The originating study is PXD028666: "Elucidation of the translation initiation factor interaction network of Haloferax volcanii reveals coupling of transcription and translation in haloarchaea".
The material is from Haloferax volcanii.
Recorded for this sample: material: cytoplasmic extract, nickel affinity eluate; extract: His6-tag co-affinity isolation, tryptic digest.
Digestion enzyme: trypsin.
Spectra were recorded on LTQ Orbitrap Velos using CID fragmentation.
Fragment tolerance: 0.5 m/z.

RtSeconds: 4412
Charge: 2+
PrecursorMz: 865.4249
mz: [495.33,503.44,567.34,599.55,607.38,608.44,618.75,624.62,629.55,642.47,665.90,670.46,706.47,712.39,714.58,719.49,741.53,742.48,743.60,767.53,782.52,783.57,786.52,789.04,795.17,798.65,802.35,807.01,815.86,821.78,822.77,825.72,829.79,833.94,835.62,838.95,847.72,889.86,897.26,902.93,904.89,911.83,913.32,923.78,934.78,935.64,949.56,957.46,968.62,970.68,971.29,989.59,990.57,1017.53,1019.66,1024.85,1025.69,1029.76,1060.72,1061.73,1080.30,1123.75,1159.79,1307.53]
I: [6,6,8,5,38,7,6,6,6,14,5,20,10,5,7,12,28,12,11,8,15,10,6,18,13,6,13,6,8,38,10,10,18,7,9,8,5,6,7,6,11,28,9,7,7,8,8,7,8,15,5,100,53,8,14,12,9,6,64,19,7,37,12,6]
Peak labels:
607.38 y5
706.47 y6
989.59 y9
1060.72 y10
1159.79 y11
670.46 b7
741.53 b8
1123.75 b12
642.47 a7
608.44 y5 M+1
742.48 b8 M+1
990.57 y9 M+1
1061.73 y10 M+1
Ranked matches:
#1 ALAEDAVAPADVPGYDR	fairly confident, 90%
Chemical formula: C75H116N20O27; Error: +1.9 ppm; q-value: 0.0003; Order taken from the database: A1-A6, P9-D11, P13-R17